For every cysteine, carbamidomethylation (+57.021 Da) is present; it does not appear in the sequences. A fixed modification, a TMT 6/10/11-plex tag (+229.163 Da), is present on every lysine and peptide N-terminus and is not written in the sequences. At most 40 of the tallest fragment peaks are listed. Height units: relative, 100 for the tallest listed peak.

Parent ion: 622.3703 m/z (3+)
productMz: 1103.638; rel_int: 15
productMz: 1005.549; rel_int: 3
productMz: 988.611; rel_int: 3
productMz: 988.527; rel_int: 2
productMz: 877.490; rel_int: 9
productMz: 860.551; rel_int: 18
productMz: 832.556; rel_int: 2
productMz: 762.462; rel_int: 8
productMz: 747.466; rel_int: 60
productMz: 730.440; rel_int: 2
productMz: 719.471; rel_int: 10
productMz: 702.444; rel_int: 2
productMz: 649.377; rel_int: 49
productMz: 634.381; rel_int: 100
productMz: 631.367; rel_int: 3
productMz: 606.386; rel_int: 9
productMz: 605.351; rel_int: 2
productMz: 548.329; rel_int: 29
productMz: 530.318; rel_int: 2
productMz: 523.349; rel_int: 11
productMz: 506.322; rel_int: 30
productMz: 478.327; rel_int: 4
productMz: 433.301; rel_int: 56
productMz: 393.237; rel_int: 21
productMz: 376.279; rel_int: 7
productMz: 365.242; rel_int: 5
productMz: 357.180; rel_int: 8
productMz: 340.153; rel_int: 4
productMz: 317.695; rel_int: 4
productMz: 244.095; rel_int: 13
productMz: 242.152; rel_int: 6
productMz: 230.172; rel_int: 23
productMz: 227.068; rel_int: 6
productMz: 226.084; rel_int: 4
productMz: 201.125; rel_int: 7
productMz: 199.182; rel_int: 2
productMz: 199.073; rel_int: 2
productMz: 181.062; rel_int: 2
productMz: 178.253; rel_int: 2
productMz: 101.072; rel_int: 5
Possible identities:
* YLQILQDITDGK [0.99]
Mods: only the fixed ones | Elemental formula: C79[13C]8H143N17[15N]2O25 | Monoisotopic mass: 1864.0712 Da | Precursor error: +9.6 ppm | Intensity explained: 91% | Cleavages seen: 11 of 11 | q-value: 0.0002 | Source protein: AAA ATPase (Dhaf_0648, B8FVS7) | Protein positions: 181-192 | Protein's organism: Desulfitobacterium hafniense | Order not shown by the fragments: none
Ion assignments: b(3) (634.381) | b(4) (747.466) | y(2) (433.301) | y(4) (649.377) | b(2) (506.322) | y(3) (548.329) | cleaved tag (230.172) | b(1) (393.237) | b(5) (860.551) | b(7) (1103.638) | QD internal (244.095) | a(4) (719.471) | a(3) (606.386) | y(6) (877.490) | LQD internal (357.180) | y(5) (762.462) | y(1) (376.279) | LQ internal (242.152) | a(1) (365.242) | imm. Q (101.072) | a(2) (478.327) | y(4)-18 (631.367) | b(6) (988.611) | y(7) (1005.549) | y(3)-18 (530.318) | y(7)-17 (988.527) | a(5) (832.556) | b(4)-17 (730.440)

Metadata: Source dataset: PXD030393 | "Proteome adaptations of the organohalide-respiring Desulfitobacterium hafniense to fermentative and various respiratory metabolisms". The sample is from Desulfitobacterium hafniense DCB-2. Conditions of this sample: strain: DCB-2; material: cells; extract: OFF-Gel peptide fraction; fraction: 01. The digest was prepared with trypsin. The instrument in this experiment was Orbitrap Fusion Lumos; ions were fragmented by HCD.